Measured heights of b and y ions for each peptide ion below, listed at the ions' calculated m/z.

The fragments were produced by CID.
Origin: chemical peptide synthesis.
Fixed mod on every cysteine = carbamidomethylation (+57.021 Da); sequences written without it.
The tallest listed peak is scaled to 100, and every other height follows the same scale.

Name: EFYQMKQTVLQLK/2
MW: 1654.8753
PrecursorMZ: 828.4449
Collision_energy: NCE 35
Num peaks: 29
260.197 19 y2
277.118 5 b2
388.255 19 y3
440.182 8 b3
478.221 3 b7^2
479.308 5 y8^2
501.340 49 y4
544.828 8 y9^2
568.240 22 b4
578.279 5 b9^2
600.408 49 y5
608.858 16 y10^2
634.821 8 b10^2
690.389 97 y11^2
698.850 30 b11^2
699.281 35 b5
701.456 62 y6
755.392 32 b12^2
763.924 59 y12^2
955.434 22 b7
957.609 100 y8
1056.482 5 b8
1088.650 92 y9
1155.550 32 b9
1216.708 27 y10
1268.634 19 b10
1379.771 19 y11
1396.693 24 b11
1509.777 16 b12

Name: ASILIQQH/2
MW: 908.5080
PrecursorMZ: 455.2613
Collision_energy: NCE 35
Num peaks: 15
156.077 2 y1
159.076 7 b2
272.160 22 b3
284.135 6 y2
319.685 2 y5^2
376.227 66 y6^2
385.245 48 b4
412.194 46 y3
419.743 6 y7^2
498.329 30 b5
525.278 100 y4
626.387 6 b6
638.362 83 y5
751.446 10 y6
754.446 3 b7

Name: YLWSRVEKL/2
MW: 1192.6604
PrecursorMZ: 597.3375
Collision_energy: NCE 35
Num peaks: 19
260.197 18 y2
277.155 26 b2
389.239 4 y3
403.221 6 b6^2
459.264 68 y7^2
463.234 5 b3
467.743 2 b7^2
488.308 5 y4
515.806 25 y8^2
531.790 25 b8^2
550.266 3 b4
644.409 8 y5
706.367 13 b5
731.441 37 y6
805.436 22 b6
917.520 100 y7
934.478 76 b7
1030.604 3 y8
1062.573 5 b8

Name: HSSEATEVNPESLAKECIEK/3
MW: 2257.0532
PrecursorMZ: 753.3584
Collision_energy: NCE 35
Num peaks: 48
225.098 8 b2
276.155 4 y2
312.130 2 b3
371.654 3 b7^2
389.239 3 y3
403.707 2 y6^2
421.188 2 b8^2
439.226 3 y7^2
441.173 6 b4
478.209 1 b9^2
495.768 3 y8^2
512.210 6 b5
539.284 18 y9^2
549.270 12 y4
591.257 2 b11^2
613.258 5 b6
634.773 2 b12^2
652.332 50 y11^2
678.313 21 y5
709.353 20 y12^2
726.834 4 b14^2
742.300 41 b7
758.887 4 y13^2
806.408 19 y6
823.409 16 y14^2
841.369 19 b8
855.402 4 b16^2
873.933 16 y15^2
877.445 23 y7
909.451 23 y16^2
935.418 3 b17^2
955.412 35 b9
973.972 23 y17^2
990.529 11 y8
991.960 10 b18^2
1017.488 100 y18^2
1052.464 8 b10
1056.481 11 b19^2
1061.004 58 y19^2
1077.561 23 y9
1181.507 4 b11
1206.604 3 y10
1268.539 2 b12
1303.656 23 y11
1381.623 1 b13
1417.699 7 y12
1452.660 4 b14
1516.768 2 y13

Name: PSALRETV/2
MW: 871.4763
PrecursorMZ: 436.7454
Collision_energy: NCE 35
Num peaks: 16
185.092 28 b2
219.134 4 y2
256.129 9 b3
263.161 2 b5^2
327.682 5 b6^2
344.703 2 y6^2
369.213 25 b4
378.206 50 b7^2
388.219 1 y7^2
504.278 19 y4
525.314 7 b5
617.362 30 y5
654.357 8 b6
688.399 100 y6
755.405 10 b7
775.431 71 y7

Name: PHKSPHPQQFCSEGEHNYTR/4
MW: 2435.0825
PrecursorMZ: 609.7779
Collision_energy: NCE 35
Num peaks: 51
235.119 16 b2
276.167 2 y2
303.828 1 b8^3
342.682 2 b6^2
345.670 10 y5^2
363.214 3 b3
410.191 2 y6^2
439.230 18 y3
448.880 1 b11^3
450.246 5 b4
455.238 4 b8^2
467.195 2 y11^3
503.223 4 y8^2
509.881 7 y12^3
519.267 3 b9^2
520.905 3 b13^3
539.912 2 b14^3
546.739 6 y9^2
547.299 3 b5
552.567 4 y13^3
553.273 14 y4
582.927 8 b15^3
584.918 80 y14^3
592.802 5 b10^2
626.754 3 y10^2
628.613 3 b16^3
630.604 13 y15^3
662.955 11 y16^3
666.627 7 b17^3
672.817 2 b11^2
684.358 16 b6
690.332 7 y5
691.966 19 y17^3
700.288 5 y11^2
716.333 2 b12^2
720.982 3 b18^3
734.664 100 y18^3
764.318 11 y12^2
780.854 22 b13^2
781.410 8 b7
809.365 3 b14^2
819.374 5 y6
828.347 2 y13^2
873.886 4 b15^2
876.396 14 y7
942.416 1 b16^2
945.403 2 y15^2
993.929 5 y16^2
1005.438 1 y8
1037.528 2 b9
1092.470 2 y9

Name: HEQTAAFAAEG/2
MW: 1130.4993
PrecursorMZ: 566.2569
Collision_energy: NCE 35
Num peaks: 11
205.082 3 y2
276.119 3 y3
347.156 4 y4
428.701 12 b8^2
464.220 33 b9^2
494.225 7 y5
528.741 100 b10^2
638.289 9 b6
785.358 15 b7
856.395 11 b8
927.432 17 b9

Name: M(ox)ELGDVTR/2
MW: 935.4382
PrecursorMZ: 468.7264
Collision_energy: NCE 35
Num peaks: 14
175.119 3 y1
276.167 10 y2
277.085 30 b2
330.687 1 y6^2
375.235 16 y3
390.169 47 b3
447.191 3 b4
490.262 9 y4
547.283 100 y5
562.218 7 b5
660.367 72 y6
661.286 27 b6
762.334 1 b7
789.410 5 y7